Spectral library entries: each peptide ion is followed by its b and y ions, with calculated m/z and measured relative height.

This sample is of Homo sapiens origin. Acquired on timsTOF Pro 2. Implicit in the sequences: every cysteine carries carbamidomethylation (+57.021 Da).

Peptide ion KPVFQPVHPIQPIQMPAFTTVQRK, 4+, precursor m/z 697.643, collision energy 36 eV
467.27   100 "b_8^2"; 524.30   55 "y_9^2"; 572.34   41 "b_10^2"
636.37   40 "b_11^2"; 1047.59   40 "y_9"; 589.82   40 "y_10^2"
870.98   39 "b_15^2"; 955.03   38 "b_17^2"; 1178.64   35 "y_10"
697.40   35 "b_6"; 684.89   34 "b_12^2"; 933.53   34 "b_8"
758.92   32 "y_13^2"; 741.43   31 "b_13^2"; 710.39   31 "y_12^2"
530.34   29 "y_4"; 996.55   28 "y_17^2"; 928.02   28 "y_16^2"
631.39   27 "y_5"; 805.46   27 "b_14^2"; 732.44   25 "y_6"
919.51   24 "b_16^2"; 600.35   23 "b_5"; 431.27   23 "y_3"
950.54   22 "y_8"; 879.50   21 "y_7"; 1143.67   20 "b_10"
366.72   19 "y_6^2"; 325.22   18 "b_3"; 1271.73   16 "b_11"

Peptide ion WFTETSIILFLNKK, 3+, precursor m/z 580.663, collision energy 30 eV
703.92   100 "y_12^2"; 649.40   54 "y_5"; 1075.69   49 "y_9"
875.57   47 "y_7"; 865.41   40 "b_7"; 325.21   37 "y_5^2"
381.75   37 "y_6^2"; 762.49   36 "y_6"; 275.21   35 "y_2"
334.15   35 "b_2"; 797.44   35 "b_13^2"; 502.33   30 "y_4"
494.83   29 "y_8^2"; 389.25   29 "y_3"; 1305.78   27 "y_11"
653.39   20 "y_11^2"; 564.25   19 "b_4"; 978.49   19 "b_8"
988.66   18 "y_8"; 777.45   17 "y_13^2"; 752.33   16 "b_6"
1176.74   13 "y_10"; 665.29   12 "b_5"

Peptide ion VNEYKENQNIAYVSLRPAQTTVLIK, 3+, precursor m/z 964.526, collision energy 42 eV
343.16   100 "b_3"; 944.06   86 "y_17^2"; 1316.69   70 "b_23^2"
1008.09   62 "y_18^2"; 1210.61   52 "b_21^2"; 506.22   51 "b_4"
1260.15   51 "b_22^2"; 1193.68   45 "y_21^2"; 877.41   36 "b_7"
763.36   30 "b_6"; 1129.63   28 "y_20^2"; 961.49   27 "b_16^2"
1065.11   22 "y_19^2"